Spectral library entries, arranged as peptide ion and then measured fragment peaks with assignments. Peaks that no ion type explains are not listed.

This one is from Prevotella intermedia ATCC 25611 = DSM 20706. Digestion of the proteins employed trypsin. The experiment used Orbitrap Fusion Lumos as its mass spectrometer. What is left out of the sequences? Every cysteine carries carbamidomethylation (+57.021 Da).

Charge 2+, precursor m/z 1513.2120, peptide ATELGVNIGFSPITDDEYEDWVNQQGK
129.102 11 y1-H2O
155.081 9 b2-H2O
200.139 8 int(NI-CO)
228.135 17 int(NI)
271.141 17 int(GVN)
284.124 25 b3-H2O
302.134 15 b3
315.166 16 y3-NH3
332.193 21 y3
371.169 10 int(NQQ)
384.224 29 int(LGVN)
427.219 8 int(PITD)
454.231 21 b5-H2O
460.251 20 y4
472.242 28 b5
542.246 22 int(PITDD)
543.316 10 a6
553.300 19 b6-H2O
557.269 20 y5-NH3
571.310 12 b6
574.294 100 y5
656.334 9 y6-NH3
667.343 18 b7-H2O
668.328 19 b7-NH3
673.365 49 y6
685.354 24 b7
780.427 12 b8-H2O
798.437 22 b8
859.444 62 y7
974.476 38 y8
1103.511 24 y9
1395.623 14 y11
1510.654 18 y12
1726.724 24 y14
1936.866 45 y16
Estimated confidence: almost certain, 99%

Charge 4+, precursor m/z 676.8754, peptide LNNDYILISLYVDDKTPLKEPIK
129.102 45 y1-H2O
136.076 82 imm. Y
147.113 32 y1
173.128 27 int(IS-CO)
183.113 18 int(IS-H2O)
201.123 26 int(IS)
211.144 17 int(PL)
228.135 20 b2
344.121 23 int(NND)
357.250 58 y3
364.187 26 int(SLY)
393.141 36 int(NDY)
603.242 17 b5-NH3
620.270 28 b5
642.364 25 y11++
691.901 18 y12++
692.401 29 y12++ iso1
716.327 21 b6-NH3
733.353 39 b6
773.431 91 y13++
824.525 59 y7
829.415 32 b7-NH3
829.973 31 y14++
846.435 45 b7
873.488 100 y15++
925.572 23 y8
930.032 31 y16++
930.532 40 y16++ iso1
986.572 40 y17++
1053.672 19 y9
1283.711 23 y11
1382.789 21 y12
Estimated confidence: almost certain, 99%

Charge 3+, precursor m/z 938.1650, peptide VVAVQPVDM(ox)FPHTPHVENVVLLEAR
110.071 6 imm. H
120.080 6 imm. F
143.117 19 int(VA-CO)
171.113 22 int(VA)
171.149 38 a2
175.118 14 y1
197.128 8 int(PV)
199.144 65 b2
207.124 5 int(PH-CO)
228.134 16 int(VQ)
229.118 5 int(VE)
235.119 20 int(PH)
246.156 22 y2
270.181 100 b3
299.171 15 int(AVQ)
312.155 8 int(PVD)
336.167 8 int(PHT)
341.255 19 a4
369.249 18 b4
398.240 13 int(VAVQ)
459.191 7 int(PVDM(ox))
601.366 8 y5
606.259 8 int(PVDM(ox)F)
639.862 6 y11++
688.388 10 y12++
700.435 10 y6
729.906 6 y13-H2O++
798.433 6 y14-H2O++
846.960 8 y15-H2O++
847.463 11 y15-H2O++ iso1
855.968 24 y15++
913.546 12 y8
1003.023 7 y17++
1042.588 18 y9
1060.531 7 y18++
1126.593 43 y20-CH4SO++
1141.655 11 y10
1149.585 6 y20-H2O++
1150.088 11 y20-NH3++
1158.592 41 y20++
1213.617 6 y21-H2O++
1214.111 16 y21-NH3++
1278.714 7 y11
1375.767 100 y12
1476.813 14 y13
1613.868 6 y14
1710.925 24 y15
Estimated confidence: almost certain, 99%

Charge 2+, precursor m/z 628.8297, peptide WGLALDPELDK
129.102 9 y1-H2O
130.086 4 y1-NH3
143.118 2 int(GL-CO)
147.113 10 y1
157.133 4 int(LA-CO)
159.091 54 imm. W
171.113 2 int(GL)
185.128 5 int(LA)
199.107 2 int(PE-CO)
201.123 3 int(LD-CO)
227.102 11 int(PE)
229.118 2 int(LD)
242.150 5 int(GLA)
244.108 49 b2
244.130 2 y2-H2O
262.140 11 y2
300.156 3 int(ALD)
340.187 7 int(PEL)
342.129 5 int(DPE)
357.192 14 b3
375.223 15 y3
400.234 2 a4
428.229 3 b4
455.213 19 int(LDPE)
504.266 3 y4
583.308 5 y5-H2O
601.318 100 y5
620.316 8 precursor-NH3++
716.345 17 y6
829.428 19 y7
900.465 35 y8
1013.548 12 y9
1070.569 25 y10
Estimated confidence: almost certain, 99%

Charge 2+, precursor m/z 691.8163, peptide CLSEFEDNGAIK
102.055 3 imm. E
120.080 6 imm. F
129.102 16 y1-H2O
130.086 6 y1-NH3
133.043 11 a1
147.113 11 y1
173.128 4 int(LS-CO)
183.113 8 int(LS-H2O)
201.123 3 int(LS)
217.082 3 int(SE)
243.109 3 int(NGA)
246.127 100 a2
260.197 6 y2
274.122 19 b2
277.119 3 int(EF)
331.234 3 y3
343.143 5 b3-H2O
358.136 3 int(DNGA)
361.154 11 b3
388.256 5 y4
472.186 3 b4-H2O
502.298 11 y5
617.325 8 y6
746.367 10 y7
893.435 18 y8
1022.478 8 y9
1091.502 3 y10-H2O
1092.491 4 y10-NH3
1109.510 39 y10
Estimated confidence: almost certain, 99%